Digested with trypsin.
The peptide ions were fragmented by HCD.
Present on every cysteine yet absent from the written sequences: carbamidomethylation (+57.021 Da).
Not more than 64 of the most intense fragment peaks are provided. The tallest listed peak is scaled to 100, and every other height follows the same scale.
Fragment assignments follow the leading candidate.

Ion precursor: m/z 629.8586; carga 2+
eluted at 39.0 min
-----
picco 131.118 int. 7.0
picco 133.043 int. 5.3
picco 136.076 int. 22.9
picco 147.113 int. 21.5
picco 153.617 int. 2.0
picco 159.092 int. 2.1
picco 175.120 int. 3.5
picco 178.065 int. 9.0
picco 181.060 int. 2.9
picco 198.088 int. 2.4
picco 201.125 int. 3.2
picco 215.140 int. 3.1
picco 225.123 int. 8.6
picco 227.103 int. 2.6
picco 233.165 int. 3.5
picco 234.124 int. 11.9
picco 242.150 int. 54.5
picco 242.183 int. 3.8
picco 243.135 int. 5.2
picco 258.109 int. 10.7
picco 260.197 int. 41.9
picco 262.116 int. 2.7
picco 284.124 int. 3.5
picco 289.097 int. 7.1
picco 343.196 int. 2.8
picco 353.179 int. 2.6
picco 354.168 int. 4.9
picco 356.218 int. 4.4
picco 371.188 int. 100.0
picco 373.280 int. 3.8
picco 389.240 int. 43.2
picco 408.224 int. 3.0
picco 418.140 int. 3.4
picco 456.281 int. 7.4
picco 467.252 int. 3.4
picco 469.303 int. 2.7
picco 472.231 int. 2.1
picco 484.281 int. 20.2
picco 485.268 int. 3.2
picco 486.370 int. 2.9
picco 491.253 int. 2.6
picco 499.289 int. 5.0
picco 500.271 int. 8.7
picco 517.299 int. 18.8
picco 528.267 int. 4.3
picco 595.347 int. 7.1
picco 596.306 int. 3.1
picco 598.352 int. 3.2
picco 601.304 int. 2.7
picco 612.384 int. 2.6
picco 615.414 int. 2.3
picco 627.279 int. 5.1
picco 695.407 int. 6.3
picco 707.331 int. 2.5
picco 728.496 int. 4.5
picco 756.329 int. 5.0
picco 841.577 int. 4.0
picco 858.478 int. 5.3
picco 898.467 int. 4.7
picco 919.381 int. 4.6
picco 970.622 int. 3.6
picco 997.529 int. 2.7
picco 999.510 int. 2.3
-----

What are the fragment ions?
147.113 (y1 +K), 260.197 (y2 +I), 373.280 (y3 +L), 486.370 (y4 +I), 615.414 (y5 +E), 728.496 (y6 +L), 841.577 (y7 +I), 970.622 (y8 +E), 289.097 (b2 +CQ), 418.140 (b3 +E), 999.510 (b8), 627.279 (b5-NH3), 756.329 (b6-NH3), 133.043 (a1), 356.218 (int EIL), 469.303 (int ILEI), 484.281 (int QEIL)

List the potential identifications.
CQEILEILIK [99%]

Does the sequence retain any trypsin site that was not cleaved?
Zero missed sites.

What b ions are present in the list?
b2, b3 and b8.

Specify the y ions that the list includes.
y1, y2, y3, y4, y5, y6, y7 and y8.